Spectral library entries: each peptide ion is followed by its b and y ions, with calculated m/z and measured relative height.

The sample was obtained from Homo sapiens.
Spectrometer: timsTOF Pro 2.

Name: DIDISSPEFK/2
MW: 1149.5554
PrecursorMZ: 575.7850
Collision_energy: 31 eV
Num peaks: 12
229.118 157 b2
294.181 307 y2
344.145 225 b3
423.224 108 y3
457.229 109 b4
520.277 507 y4
544.261 118 b5
607.309 477 y5
631.293 61 b6
694.341 999 y6
807.425 314 y7
922.452 474 y8

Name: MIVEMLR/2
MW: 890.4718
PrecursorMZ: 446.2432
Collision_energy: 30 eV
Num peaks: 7
245.132 360 b2
419.243 411 y3
548.286 556 y4
604.283 226 b5
647.354 999 y5
717.367 280 b6
760.439 339 y6

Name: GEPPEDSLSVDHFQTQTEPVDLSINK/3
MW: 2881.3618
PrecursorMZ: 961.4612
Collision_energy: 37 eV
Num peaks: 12
261.156 999 y2
461.272 575 y4
574.356 439 y5
712.278 664 b7
825.362 696 b8
884.395 596 b16²⁺
885.504 523 y8
934.919 502 b17²⁺
985.995 507 y17²⁺
1011.463 413 b10
1126.490 638 b11
1300.130 612 y23²⁺

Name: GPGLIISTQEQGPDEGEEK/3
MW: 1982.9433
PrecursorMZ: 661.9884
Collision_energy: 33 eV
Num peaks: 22
276.155 225 y2
325.187 407 b4
402.175 283 y7²⁺
405.198 291 y3
430.685 345 y8²⁺
438.271 487 b5
462.219 347 y4
494.715 191 y9²⁺
551.355 449 b6
591.262 459 y5
623.265 343 y11²⁺
638.387 189 b7
706.289 116 y6
739.435 102 b8
803.342 363 y7
830.389 76 y15²⁺
860.363 999 y8
867.493 247 b9
988.422 213 y9
996.536 211 b10
1117.464 297 y10
1124.595 165 b11

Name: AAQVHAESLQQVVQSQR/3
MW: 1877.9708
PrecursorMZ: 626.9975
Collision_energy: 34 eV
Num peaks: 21
370.208 116 b4
390.210 215 y3
397.693 278 b8²⁺
454.235 239 b9²⁺
507.267 378 b5
518.265 514 b10²⁺
518.268 936 y4
578.305 499 b6
582.294 269 b11²⁺
617.337 961 y5
631.828 236 b12²⁺
707.347 635 b7
716.405 999 y6
794.379 454 b8
844.464 229 y7
904.474 163 y16²⁺
907.463 421 b9
972.522 102 y8
1035.522 97 b10
1163.580 116 b11
1262.649 149 b12